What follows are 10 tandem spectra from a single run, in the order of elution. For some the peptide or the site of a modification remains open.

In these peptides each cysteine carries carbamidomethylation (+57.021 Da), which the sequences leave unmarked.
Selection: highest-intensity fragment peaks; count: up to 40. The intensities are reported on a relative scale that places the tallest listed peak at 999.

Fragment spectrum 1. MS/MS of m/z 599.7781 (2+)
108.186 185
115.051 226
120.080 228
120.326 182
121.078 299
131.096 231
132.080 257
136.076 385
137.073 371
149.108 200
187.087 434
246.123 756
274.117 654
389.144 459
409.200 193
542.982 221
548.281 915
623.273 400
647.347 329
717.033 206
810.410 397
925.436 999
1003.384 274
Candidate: SWDYVSTGQR (0.90)
Elemental formula: C52H75N15O18
Residues the ladder does not order: S1-W2, S6-R10
Marked peaks: [(548.281, "y5"), (647.347, "y6"), (810.410, "y7"), (925.436, "y8"), (274.117, "b2"), (389.144, "b3"), (246.123, "a2"), (136.076, "imm. Y")]

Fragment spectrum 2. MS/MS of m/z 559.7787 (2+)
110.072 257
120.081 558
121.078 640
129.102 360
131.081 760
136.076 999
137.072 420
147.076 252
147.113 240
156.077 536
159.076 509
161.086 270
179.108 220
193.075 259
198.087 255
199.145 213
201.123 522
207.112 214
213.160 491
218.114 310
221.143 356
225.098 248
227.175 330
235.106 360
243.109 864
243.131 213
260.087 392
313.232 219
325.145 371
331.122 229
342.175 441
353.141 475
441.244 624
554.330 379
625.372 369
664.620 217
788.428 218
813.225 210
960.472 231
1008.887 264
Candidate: ASGDYAIVVSH (0.99)
Elemental formula: C49H75N13O17
Residues the ladder does not order: A1-S2, G3-D4
Marked peaks: [(156.077, "y1"), (243.109, "y2"), (342.175, "y3"), (441.244, "y4"), (554.330, "y5"), (625.372, "y6"), (788.428, "y7"), (960.472, "y9"), (159.076, "b2"), (331.122, "b4"), (225.098, "y2-H2O"), (198.087, "b3-H2O"), (131.081, "a2"), (199.145, "int(VV)"), (207.112, "int(YA-CO)"), (213.160, "int(IV)"), (235.106, "int(YA)"), (260.087, "int(SGD)"), (110.072, "imm. H"), (136.076, "imm. Y")]

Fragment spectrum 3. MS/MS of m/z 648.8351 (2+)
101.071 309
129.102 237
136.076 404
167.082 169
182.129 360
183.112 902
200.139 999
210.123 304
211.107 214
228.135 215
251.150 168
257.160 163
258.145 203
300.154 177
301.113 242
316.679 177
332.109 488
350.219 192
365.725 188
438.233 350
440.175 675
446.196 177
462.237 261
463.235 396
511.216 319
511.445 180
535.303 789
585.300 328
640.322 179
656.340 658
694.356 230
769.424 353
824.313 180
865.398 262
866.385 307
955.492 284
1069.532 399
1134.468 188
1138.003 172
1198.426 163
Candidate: QVNDAIAFYQK (0.99)
Elemental formula: C59H89N15O18
Residues the ladder does not order: Q1-V2, D4-A5, Y9-K11
Marked peaks: [(438.233, "y3"), (585.300, "y4"), (656.340, "y5"), (769.424, "y6"), (955.492, "y8"), (1069.532, "y9"), (228.135, "b2"), (129.102, "y1-H2O"), (257.160, "y2-H2O"), (258.145, "y2-NH3"), (210.123, "b2-H2O"), (211.107, "b2-NH3"), (440.175, "b4-NH3"), (511.216, "b5-NH3"), (694.356, "b7-H2O"), (101.071, "a1"), (200.139, "a2"), (640.322, "parent-NH3^2"), (300.154, "int(DAI)"), (301.113, "int(NDA)"), (136.076, "imm. Y")]

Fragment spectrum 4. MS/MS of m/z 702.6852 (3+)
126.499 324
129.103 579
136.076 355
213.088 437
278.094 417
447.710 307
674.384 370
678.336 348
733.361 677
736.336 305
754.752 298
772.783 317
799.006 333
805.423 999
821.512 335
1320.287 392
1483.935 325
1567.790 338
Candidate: KTM(+15.99)EINPDNQIMEELRK picked at isotope +1 (0.60)
Marked peaks: [(674.384, "y5"), (805.423, "y6"), (733.361, "b6"), (129.103, "y1-H2O"), (678.336, "y11-NH3^2")]

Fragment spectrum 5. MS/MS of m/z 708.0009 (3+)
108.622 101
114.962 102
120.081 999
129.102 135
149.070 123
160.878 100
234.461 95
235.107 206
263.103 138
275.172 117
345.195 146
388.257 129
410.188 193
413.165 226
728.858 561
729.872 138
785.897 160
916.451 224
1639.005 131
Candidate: FDDSSIPDAEKPVCGDLQK picked at isotope +1 (0.90)
Elemental formula: C90H141N23O34S
Residues the ladder does not order: F1-D2, D3-I6, P7-K11, P12-D16, Q18-K19
Marked peaks: [(275.172, "y2"), (388.257, "y3"), (916.451, "y8"), (728.858, "y13^2"), (263.103, "b2"), (129.102, "y1-H2O"), (235.107, "a2"), (413.165, "int(PDAE)"), (120.081, "imm. F")]

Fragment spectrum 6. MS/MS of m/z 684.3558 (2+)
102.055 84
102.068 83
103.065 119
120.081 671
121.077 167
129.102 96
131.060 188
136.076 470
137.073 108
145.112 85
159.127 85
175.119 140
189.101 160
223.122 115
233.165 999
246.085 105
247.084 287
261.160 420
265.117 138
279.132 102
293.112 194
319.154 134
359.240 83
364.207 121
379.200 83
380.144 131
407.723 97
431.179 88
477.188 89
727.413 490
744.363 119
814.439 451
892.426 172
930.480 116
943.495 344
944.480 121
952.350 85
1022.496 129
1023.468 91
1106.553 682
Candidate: FIYESPAAEIAR picked at isotope +1 (0.99)
Elemental formula: C63H95N15O19
Residues the ladder does not order: F1-I2, P6-E9, I10-A11
Marked peaks: [(175.119, "y1"), (359.240, "y3"), (727.413, "y7"), (364.207, "y7^2"), (814.439, "y8"), (407.723, "y8^2"), (943.495, "y9"), (1106.553, "y10"), (261.160, "b2"), (233.165, "a2"), (265.117, "int(YE-CO)"), (293.112, "int(YE)"), (380.144, "int(YES)"), (102.055, "imm. E"), (120.081, "imm. F"), (136.076, "imm. Y")]

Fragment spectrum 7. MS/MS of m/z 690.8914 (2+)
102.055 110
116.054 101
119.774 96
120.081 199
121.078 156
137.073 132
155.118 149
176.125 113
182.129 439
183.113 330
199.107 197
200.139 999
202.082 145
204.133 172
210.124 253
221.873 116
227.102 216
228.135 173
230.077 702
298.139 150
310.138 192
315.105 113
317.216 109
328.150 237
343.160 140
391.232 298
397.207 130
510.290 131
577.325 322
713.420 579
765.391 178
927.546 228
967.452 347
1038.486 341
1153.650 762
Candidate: QVPETLPAEVLGK (0.85)
Elemental formula: C62H105N15O20
Residues the ladder does not order: Q1-V2, P3-E4, T5-L6, P7-V10, G12-K13
Marked peaks: [(204.133, "y2"), (317.216, "y3"), (713.420, "y7"), (927.546, "y9"), (1153.650, "y11"), (577.325, "y11^2"), (228.135, "b2"), (210.124, "b2-H2O"), (200.139, "a2"), (298.139, "int(PAE)"), (310.138, "int(PET-H2O)"), (328.150, "int(PET)"), (397.207, "int(PAEV)"), (510.290, "int(PAEVL)"), (102.055, "imm. E")]

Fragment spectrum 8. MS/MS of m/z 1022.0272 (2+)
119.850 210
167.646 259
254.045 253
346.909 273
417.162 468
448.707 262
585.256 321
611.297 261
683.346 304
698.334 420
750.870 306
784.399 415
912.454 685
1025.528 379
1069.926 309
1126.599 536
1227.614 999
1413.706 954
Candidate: ATDEIVSVTTIQTPNPAER picked at isotope +1 (0.90)
Elemental formula: C86H144N24O33
Residues the ladder does not order: A1-E4, I5-V6, S7-V8, P14-R19
Marked peaks: [(683.346, "y6"), (784.399, "y7"), (912.454, "y8"), (1025.528, "y9"), (1126.599, "y10"), (1227.614, "y11"), (1413.706, "y13"), (417.162, "b4"), (611.297, "b6-H2O"), (698.334, "b7-H2O")]

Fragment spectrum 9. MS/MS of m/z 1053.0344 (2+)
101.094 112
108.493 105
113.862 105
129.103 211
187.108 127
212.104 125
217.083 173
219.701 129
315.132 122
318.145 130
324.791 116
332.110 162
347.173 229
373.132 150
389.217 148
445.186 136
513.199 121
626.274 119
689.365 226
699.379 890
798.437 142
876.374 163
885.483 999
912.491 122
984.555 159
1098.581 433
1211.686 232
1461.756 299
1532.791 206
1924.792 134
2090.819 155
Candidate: LSEDQASYINVPVGGPYKPA (0.90)
Elemental formula: C95H145N23O31
Residues the ladder does not order: L1-D4, S7-Y8, P12-V13, G14-K18, P19-A20
Marked peaks: [(187.108, "y2"), (689.365, "y7"), (885.483, "y9"), (984.555, "y10"), (1098.581, "y11"), (1211.686, "y12"), (1461.756, "y14"), (1532.791, "y15"), (445.186, "b4"), (626.274, "b6-H2O"), (876.374, "b8-H2O"), (212.104, "int(GGP)"), (217.083, "int(SE)"), (315.132, "int(DQA)"), (318.145, "int(GPY)"), (332.110, "int(SED)"), (389.217, "int(PYK)")]

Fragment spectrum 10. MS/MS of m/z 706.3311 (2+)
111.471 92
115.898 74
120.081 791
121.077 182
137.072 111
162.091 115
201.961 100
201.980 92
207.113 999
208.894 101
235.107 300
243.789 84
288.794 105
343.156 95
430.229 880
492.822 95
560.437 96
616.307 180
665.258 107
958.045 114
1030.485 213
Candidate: SFFGDELWPADK (0.90)
Elemental formula: C67H90N14O20
Residues the ladder does not order: S1-F2, G4-L7, P9-K12
Marked peaks: [(430.229, "y4"), (616.307, "y5"), (1030.485, "y9"), (235.107, "b2"), (665.258, "b6-H2O"), (207.113, "a2"), (120.081, "imm. F")]

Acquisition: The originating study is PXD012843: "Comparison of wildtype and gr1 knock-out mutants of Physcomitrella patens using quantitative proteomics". The sample derives from Physcomitrium patens. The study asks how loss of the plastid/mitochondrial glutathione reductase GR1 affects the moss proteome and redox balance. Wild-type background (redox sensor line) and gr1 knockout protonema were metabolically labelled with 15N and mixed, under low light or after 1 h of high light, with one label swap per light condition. Conditions of this sample: material: protonema; treatment: low light; mixed genotypes: wild type background (plastid roGFP2 sensor line) and gr1 knockout. The proteins had been digested by trypsin. The fragmentation method was HCD, and the measurements were made on Q Exactive.